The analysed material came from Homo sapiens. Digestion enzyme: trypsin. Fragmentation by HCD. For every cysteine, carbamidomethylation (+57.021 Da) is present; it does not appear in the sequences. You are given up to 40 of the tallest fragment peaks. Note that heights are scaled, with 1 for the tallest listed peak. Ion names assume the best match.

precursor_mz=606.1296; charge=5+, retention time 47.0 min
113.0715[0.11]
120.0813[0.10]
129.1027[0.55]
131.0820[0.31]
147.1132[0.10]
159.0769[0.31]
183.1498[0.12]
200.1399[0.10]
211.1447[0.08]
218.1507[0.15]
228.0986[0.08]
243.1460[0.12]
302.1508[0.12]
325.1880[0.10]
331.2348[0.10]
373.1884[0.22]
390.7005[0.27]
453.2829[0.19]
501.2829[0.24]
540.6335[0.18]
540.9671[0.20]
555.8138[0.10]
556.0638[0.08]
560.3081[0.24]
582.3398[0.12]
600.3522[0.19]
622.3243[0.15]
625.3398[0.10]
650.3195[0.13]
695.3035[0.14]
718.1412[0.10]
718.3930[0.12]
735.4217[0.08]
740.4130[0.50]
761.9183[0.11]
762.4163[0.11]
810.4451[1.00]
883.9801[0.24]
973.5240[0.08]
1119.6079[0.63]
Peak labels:
* 147.1132 = y(1) +K
* 218.1507 = y(2) +A
* 331.2348 = y(3) +L
* 1119.6079 = y(10)
* 560.3081 = y(10)^2
* 761.9183 = y(14)^2
* 810.4451 = y(15)^2 +P
* 540.6335 = y(15)^3
* 883.9801 = y(16)^2 +F
* 740.4130 = y(20)^3
* 159.0769 = b(2) +AS
* 695.3035 = b(7)
* 129.1027 = y(1)-18
* 200.1399 = y(2)-18
* 228.0986 = b(3)-18
* 622.3243 = b(12)-17^2
* 131.0820 = a(2)
* 183.1498 = internal IP-28
* 211.1447 = internal IP
* 243.1460 = internal NK
* 302.1508 = internal FPG
* 325.1880 = internal PLN
* 373.1884 = internal PGFA
* 453.2829 = internal PLNK
* 501.2829 = internal PGFAK
* 600.3522 = internal PLNKF
* 120.0813 = imm. F
* 540.9671 = y(15)^3 isotope
* 762.4163 = y(14)^2 isotope
Sequence: ASSSSM(ox)KIPLNKFPGFAKPGTEQYLLAK
Match confidence: probable
Lower-ranked matches: n/a
Modifications: oxidation on M6; Elemental formula: C138H220N34O40S; Monoisotopic mass: 3025.5947 Da; Error: +5.6 ppm; Backbone bonds with an ion: 10 of 27; From protein: Sorting nexin-9 (SNX9, Q9Y5X1); Protein positions: 196-223; Protein's organism: Homo sapiens; Neutral mass: 3025.612 Da